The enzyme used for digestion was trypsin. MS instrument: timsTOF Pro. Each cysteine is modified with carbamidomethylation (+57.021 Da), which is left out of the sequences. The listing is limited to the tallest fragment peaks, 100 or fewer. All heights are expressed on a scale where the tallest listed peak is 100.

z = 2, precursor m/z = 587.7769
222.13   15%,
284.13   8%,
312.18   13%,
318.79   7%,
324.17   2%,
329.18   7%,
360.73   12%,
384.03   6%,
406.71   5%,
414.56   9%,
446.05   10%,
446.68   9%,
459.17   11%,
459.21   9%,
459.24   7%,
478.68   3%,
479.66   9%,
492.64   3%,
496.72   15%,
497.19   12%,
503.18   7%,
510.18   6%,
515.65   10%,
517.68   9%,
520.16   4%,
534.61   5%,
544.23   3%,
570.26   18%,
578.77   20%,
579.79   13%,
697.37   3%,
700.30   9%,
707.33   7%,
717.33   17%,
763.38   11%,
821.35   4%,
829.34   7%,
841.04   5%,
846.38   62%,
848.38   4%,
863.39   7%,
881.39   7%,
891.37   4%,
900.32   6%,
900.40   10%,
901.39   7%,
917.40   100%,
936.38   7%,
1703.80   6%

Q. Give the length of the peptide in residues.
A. Peptide length = 9 residues.

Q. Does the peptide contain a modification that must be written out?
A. No, none to report.

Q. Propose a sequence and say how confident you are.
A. EKAEEEFHR (99%)

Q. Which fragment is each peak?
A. [(917.40, "y7"), (846.38, "y6"), (578.77, "prec-H2O^2+"), (717.33, "y5"), (312.18, "y2"), (459.17, "int(AEEE)"), (900.40, "y7-NH3"), (459.21, "y7^2+"), (700.30, "y5-NH3"), (459.24, "y3"), (829.34, "y6-NH3"), (329.18, "b3"), (863.39, "b7")]

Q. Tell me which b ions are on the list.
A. b3 and b7.